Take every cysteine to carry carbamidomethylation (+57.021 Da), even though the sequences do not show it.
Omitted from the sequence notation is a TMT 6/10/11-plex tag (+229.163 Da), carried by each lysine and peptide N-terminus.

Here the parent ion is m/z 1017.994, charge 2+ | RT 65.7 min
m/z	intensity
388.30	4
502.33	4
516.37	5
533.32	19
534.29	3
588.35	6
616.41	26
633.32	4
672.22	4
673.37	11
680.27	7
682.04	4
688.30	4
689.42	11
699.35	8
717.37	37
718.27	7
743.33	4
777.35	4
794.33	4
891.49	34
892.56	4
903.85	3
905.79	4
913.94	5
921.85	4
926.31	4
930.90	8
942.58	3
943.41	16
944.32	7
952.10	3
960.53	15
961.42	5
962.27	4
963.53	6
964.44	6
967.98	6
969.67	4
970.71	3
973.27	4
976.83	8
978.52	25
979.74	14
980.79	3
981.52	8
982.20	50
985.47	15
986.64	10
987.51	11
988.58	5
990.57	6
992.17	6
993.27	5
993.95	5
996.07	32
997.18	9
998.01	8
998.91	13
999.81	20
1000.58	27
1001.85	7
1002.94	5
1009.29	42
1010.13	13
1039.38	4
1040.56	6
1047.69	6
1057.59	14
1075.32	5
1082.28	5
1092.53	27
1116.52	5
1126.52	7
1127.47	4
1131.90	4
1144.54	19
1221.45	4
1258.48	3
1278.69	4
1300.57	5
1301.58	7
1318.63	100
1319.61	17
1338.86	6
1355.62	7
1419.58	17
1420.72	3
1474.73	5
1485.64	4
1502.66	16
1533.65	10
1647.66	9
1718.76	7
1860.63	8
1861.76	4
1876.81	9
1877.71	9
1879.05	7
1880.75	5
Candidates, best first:
- SANNTPENSPNFPNFR: firm
Monoisotopic mass: 2033.9758 Da
Intensity explained: 55%
Bonds covered: 11 of 15
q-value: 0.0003
Source protein: Bromodomain adjacent to zinc finger domain protein 1A (BAZ1A, Q9NRL2)
Position in protein: 1363-1378
Measured neutral mass: 2033.973 Da
Identified fragments: 533.32 y(4), 680.27 y(5), 794.33 y(6), 891.49 y(7), 978.52 y(8), 1092.53 y(9), 1318.63 y(11), 1419.58 y(12), 1533.65 y(13), 1647.66 y(14), 1718.76 y(15), 388.30 b(2), 502.33 b(3), 616.41 b(4), 717.37 b(5), 943.41 b(7), 1057.59 b(8), 1144.54 b(9), 1355.62 b(11), 1502.66 b(12), 777.35 y(6)-NH3, 960.53 y(8)-H2O, 1300.57 y(11)-H2O, 1301.58 y(11)-NH3, 699.35 b(5)-H2O, 1040.56 b(8)-NH3, 1126.52 b(9)-H2O, 1485.64 b(12)-NH3, 588.35 a(4), 689.42 a(5), 1116.52 a(9), 1474.73 a(12), 1009.29 precursor-H2O^2, 534.29 y(4) isotope, 718.27 b(5) isotope, 892.56 y(7) isotope, 944.32 b(7) isotope, 1319.61 y(11) isotope, 1420.72 y(12) isotope

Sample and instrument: Organism(s): Homo sapiens. Proteolysis: trypsin. Which instrument and fragmentation? Orbitrap Fusion Lumos and CID. Expect fragment mass errors of up to 0.5 m/z.